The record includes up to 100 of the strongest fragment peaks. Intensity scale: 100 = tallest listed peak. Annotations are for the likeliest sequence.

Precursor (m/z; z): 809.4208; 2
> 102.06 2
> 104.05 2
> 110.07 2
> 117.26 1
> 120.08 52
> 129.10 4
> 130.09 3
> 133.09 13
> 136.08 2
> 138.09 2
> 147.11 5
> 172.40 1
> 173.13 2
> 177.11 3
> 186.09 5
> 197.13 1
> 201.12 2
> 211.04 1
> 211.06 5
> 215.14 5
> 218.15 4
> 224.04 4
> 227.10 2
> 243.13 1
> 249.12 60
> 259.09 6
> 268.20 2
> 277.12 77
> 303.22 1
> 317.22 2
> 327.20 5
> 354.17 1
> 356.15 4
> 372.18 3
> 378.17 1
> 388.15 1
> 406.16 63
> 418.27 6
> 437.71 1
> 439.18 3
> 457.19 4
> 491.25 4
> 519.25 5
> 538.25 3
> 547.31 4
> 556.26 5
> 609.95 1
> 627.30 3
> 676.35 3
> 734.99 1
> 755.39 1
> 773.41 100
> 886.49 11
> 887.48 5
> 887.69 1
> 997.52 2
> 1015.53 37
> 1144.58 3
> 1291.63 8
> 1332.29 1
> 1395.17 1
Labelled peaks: 773.41 y7 | 277.12 internal FE | 406.16 internal FEE | 249.12 internal FE-CO | 120.08 imm. F | 1015.53 y9 | 886.49 y8 | 418.27 y4 | 259.09 internal EE | 519.25 internal FEEL | 215.14 internal EL-CO | 556.26 internal PEETV | 147.11 y1 | 356.15 internal PEE | 129.10 y1-H2O | 547.31 y5 | 218.15 y2 | 457.19 internal PEET | 372.18 internal EEL | 627.30 internal PEETVA | 1144.58 y10 | 676.35 y6 | 130.09 y1-NH3 | 102.06 imm. E | 997.52 y9-H2O | 227.10 internal PE | 201.12 y2-NH3 | 317.22 y3 | 388.15 internal FEE-H2O | 243.13 internal EL | 354.17 internal EEL-H2O | 755.39 y7-H2O
Rank 1: GLRFEELPEETVAK 0.90
Mods: none
Calculated monoisotopic mass: 1616.8410 Da
Mass error: -8.6 ppm
Explained intensity: 85%
Neutral mass: 1616.827 Da
Cleavage: one end was not made by the enzyme

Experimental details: The sample originates from Bacillus subtilis subsp. subtilis str. 168. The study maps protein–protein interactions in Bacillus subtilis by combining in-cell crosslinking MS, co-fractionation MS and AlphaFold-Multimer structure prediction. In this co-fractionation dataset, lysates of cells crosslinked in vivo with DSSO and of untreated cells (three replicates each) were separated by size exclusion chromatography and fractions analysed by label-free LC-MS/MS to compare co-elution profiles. Experimental condition: strain: 168. Protein digestion was performed with trypsin. Tandem mass spectra were obtained on Q Exactive.